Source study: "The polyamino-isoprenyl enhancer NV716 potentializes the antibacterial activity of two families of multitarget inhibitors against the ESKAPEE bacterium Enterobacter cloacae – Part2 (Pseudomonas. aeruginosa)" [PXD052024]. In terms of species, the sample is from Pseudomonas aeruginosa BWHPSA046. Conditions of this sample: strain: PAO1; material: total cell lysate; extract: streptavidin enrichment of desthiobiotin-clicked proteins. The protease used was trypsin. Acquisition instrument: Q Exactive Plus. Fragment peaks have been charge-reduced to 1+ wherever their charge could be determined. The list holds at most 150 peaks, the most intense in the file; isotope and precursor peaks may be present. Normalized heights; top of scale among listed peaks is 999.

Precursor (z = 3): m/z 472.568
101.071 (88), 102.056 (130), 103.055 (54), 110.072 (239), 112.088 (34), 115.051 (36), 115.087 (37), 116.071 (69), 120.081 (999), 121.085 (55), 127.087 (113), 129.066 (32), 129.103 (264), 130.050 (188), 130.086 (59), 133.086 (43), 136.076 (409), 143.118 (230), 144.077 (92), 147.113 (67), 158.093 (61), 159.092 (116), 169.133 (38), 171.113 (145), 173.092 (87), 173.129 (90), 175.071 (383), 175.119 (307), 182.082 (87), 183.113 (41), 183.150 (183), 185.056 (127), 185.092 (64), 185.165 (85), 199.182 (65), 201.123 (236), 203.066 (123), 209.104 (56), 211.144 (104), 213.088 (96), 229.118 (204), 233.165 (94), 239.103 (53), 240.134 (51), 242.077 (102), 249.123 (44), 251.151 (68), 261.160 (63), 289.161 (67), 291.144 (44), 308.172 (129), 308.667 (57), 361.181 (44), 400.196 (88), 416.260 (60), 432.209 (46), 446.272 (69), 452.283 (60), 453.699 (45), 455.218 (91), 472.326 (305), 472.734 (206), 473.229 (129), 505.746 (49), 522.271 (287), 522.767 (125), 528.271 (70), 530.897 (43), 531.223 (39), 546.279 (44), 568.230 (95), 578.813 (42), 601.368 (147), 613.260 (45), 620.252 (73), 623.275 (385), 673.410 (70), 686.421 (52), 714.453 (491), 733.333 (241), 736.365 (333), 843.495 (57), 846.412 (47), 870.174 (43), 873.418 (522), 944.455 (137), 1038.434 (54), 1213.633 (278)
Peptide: DSGIVAHLFDE(cam)R - highly likely
Modified residues: carbamidomethylation on E11
Explained intensity: 46%
Bonds covered: 9 of 11
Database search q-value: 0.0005
Stretches of unproven order: D1-S2, F9-D10
Annotated peaks: immonium F = 120.081 | y6+ = 873.418 | y4+ = 623.275 | a2+ = 175.071 | y5+ = 736.365 | y1+ = 175.119 | y8++ = 522.271 | y10+ = 1213.633 | immonium H = 110.072 | internal-GI-CO = 143.118 | internal-GI = 171.113 | y7+ = 944.455 | internal-VAH = 308.172 | b2-H2O+ = 185.056 | b2+ = 203.066 | b3-H2O+ = 242.077 | internal-LF-CO = 233.165 | b10++ = 528.271 | internal-HL = 251.151 | internal-LF = 261.160 | y1-NH3+ = 158.093 | internal-AH = 209.104 | immonium F iso1 = 121.085 | y2+ = 361.181 | y9++ = 578.813 | immonium R-NH3 = 112.088